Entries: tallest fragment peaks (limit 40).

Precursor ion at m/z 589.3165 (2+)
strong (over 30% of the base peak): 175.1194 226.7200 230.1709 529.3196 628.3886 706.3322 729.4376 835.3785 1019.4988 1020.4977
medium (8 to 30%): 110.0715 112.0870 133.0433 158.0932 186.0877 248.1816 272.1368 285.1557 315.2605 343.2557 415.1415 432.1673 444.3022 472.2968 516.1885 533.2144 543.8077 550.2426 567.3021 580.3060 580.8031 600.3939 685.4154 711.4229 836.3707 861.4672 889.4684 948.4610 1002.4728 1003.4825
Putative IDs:
- [TMT6plex]-LEGVTC[Carbamidomethyl]NR | 99%
Modifications: a TMT 6/10/11-plex tag on the N-terminus and carbamidomethylation on C6 | Formula: C45[13C]4H85N14[15N]O16S | Precursor mass error: +5.1 ppm | Bonds covered: 7 of 7 | Measured neutral mass: 1176.618 Da
Identified fragments: 230.17 (whole tag), 175.12 (y1+), 628.39 (b4+), 706.33 (y6+), 529.32 (b3+), 835.38 (y7+), 729.44 (b5+), 600.39 (a4+), 133.04 (C(cam) immonium), 343.26 (b1+), 315.26 (a1+), 272.14 (y2-NH3+), 472.30 (b2+), 112.09 (R-NH3 immonium), 158.09 (y1-NH3+), 580.80 (precursor-NH3++), 836.37 (y7+ 13C), 711.42 (b5-H2O+), 432.17 (y3-NH3+), 861.47 (a6+), 580.31 (precursor-H2O++), 533.21 (y4-NH3+), 889.47 (b6+), 444.30 (a2+), 550.24 (y4+)

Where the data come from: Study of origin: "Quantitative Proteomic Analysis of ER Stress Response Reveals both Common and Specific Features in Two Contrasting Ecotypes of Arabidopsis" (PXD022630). The analysed material came from Arabidopsis thaliana. Sample details: material: whole seedlings. Digestion enzyme: trypsin. Setup: Q Exactive, HCD.